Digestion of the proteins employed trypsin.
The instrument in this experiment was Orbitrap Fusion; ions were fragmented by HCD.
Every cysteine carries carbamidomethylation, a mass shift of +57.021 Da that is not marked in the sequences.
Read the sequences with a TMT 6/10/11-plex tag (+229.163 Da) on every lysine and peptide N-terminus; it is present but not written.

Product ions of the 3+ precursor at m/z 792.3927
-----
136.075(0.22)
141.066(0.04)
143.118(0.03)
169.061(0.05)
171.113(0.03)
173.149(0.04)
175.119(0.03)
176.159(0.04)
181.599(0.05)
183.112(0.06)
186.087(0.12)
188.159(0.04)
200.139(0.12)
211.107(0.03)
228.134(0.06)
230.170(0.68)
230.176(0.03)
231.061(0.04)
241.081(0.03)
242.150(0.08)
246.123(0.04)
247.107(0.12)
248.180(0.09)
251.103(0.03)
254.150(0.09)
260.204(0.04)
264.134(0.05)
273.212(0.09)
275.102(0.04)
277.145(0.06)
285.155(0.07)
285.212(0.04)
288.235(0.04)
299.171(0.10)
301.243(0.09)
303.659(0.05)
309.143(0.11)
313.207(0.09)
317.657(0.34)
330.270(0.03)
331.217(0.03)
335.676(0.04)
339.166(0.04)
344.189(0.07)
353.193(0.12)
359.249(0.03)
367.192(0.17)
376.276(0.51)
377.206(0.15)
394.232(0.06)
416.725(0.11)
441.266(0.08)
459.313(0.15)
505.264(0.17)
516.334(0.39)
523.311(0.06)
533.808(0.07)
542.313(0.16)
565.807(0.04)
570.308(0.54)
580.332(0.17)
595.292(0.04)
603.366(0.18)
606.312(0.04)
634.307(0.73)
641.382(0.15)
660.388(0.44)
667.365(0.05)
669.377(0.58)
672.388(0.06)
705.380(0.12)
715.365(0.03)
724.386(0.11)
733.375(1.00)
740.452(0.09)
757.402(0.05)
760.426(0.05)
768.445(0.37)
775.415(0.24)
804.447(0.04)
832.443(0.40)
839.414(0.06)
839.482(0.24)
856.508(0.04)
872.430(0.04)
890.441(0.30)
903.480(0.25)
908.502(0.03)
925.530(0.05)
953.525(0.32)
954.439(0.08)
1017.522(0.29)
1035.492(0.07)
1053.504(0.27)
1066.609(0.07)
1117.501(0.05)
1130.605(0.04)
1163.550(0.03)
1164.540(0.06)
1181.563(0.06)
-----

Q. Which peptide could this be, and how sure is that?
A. {"M[+15.9949]QEVVANLQYDDGSGM[+15.9949]K": "confident"}

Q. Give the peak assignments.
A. 136.075 [Y immonium], 230.170 [tag ion], 285.155 [internal-VAN], 299.171 [internal-ANL], 359.249 [y1-NH3], 376.276 [y1], 377.206 [b1], 441.266 [b2-CH4SO], 459.313 [y2-CH4SO], 505.264 [b2], 516.334 [y3-CH4SO], 523.311 [y2], 570.308 [b3-CH4SO], 580.332 [y3], 603.366 [y4-CH4SO], 606.312 [a3], 634.307 [b3], 660.388 [y5-CH4SO], 667.365 [y4], 669.377 [b4-CH4SO], 705.380 [a4], 715.365 [b4-H2O], 724.386 [y5], 733.375 [b4], 768.445 [b5-CH4SO], 775.415 [y6-CH4SO], 804.447 [a5], 832.443 [b5], 839.414 [y6], 839.482 [b6-CH4SO], 890.441 [y7-CH4SO], 903.480 [b6], 953.525 [b7-CH4SO], 954.439 [y7], 1017.522 [b7], 1053.504 [y8-CH4SO], 1066.609 [b8-CH4SO], 1117.501 [y8], 1130.605 [b8], 1181.563 [y9-CH4SO]

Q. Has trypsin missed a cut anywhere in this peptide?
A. Count: 0.